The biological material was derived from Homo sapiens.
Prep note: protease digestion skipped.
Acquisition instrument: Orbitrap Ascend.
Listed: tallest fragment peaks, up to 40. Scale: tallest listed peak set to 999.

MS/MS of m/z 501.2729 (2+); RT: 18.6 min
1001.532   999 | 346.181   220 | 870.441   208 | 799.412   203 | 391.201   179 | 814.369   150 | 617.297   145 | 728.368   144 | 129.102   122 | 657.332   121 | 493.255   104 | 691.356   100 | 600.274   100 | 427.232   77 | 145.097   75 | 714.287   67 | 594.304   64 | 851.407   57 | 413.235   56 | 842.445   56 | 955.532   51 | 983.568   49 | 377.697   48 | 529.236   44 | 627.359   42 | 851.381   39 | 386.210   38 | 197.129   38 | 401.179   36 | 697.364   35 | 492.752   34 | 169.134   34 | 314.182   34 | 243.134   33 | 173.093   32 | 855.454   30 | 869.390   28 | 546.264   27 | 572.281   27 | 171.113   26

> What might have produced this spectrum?
REENAKAAL [95%]

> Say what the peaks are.
m/z 1001.532: precursor
m/z 870.441: b8
m/z 799.412: b7
m/z 391.201: b7-H2O 2+
m/z 728.368: b6
m/z 600.274: b5
m/z 842.445: a8
m/z 529.236: b4
m/z 314.182: NAK internal
m/z 572.281: a5

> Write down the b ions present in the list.
b4, b5, b6, b7 and b8.

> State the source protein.
Paraneoplastic antigen Ma1 (PNMA1, Q8ND90), residues 57 to 65.

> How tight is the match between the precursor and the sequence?
Error +1.1 ppm vs. calculated m/z 501.2724.

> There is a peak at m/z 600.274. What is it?
Ion b5 is the peak at m/z 600.274: the first 5 residues (REENA), charge 1+.